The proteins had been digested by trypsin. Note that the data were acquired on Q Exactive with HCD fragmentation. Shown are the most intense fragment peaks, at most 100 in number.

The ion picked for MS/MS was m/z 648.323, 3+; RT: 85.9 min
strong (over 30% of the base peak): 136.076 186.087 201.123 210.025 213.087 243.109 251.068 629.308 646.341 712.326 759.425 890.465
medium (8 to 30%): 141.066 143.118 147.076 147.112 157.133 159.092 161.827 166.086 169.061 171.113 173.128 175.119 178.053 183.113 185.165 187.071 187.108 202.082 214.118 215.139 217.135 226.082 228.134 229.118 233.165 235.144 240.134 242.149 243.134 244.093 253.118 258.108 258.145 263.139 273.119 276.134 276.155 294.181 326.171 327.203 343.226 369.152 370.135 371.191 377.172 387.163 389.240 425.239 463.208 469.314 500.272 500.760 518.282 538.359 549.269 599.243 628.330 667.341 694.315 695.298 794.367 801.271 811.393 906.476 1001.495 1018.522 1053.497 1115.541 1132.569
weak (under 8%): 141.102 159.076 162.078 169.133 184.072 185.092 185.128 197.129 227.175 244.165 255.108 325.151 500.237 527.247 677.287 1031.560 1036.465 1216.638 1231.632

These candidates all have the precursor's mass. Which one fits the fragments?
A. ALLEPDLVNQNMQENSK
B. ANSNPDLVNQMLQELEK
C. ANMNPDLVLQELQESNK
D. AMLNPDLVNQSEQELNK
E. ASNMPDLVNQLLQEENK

B. Matched b and y ions: 2 for A, 17 for B, 2 for C, 1 for D and 3 for E.

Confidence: 0.99
Annotation: 147.112 y1, 169.061 b2-NH3, 186.087 b2, 255.108 b3-H2O, 258.145 y2-H2O, 273.119 b3, 276.155 y2, 326.171 internal-PDL, 327.203 internal-LVN, 369.152 b4-H2O, 370.135 b4-NH3, 371.191 internal-LQE, 387.163 b4, 389.240 y3, 425.239 internal-PDLV, 500.237 internal-QELE, 500.272 y4-H2O, 500.760 y8-H2O++, 518.282 y4, 599.243 b6, 628.330 y5-H2O, 629.308 y5-NH3, 646.341 y5, 667.341 internal-PDLVNQ, 694.315 b7-H2O, 695.298 b7-NH3, 712.326 b7, 759.425 y6, 794.367 b8-NH3, 811.393 b8, 890.465 y7, 1001.495 y8-NH3, 1018.522 y8, 1036.465 b10-NH3, 1053.497 b10, 1115.541 y9-NH3, 1132.569 y9, 1231.632 y10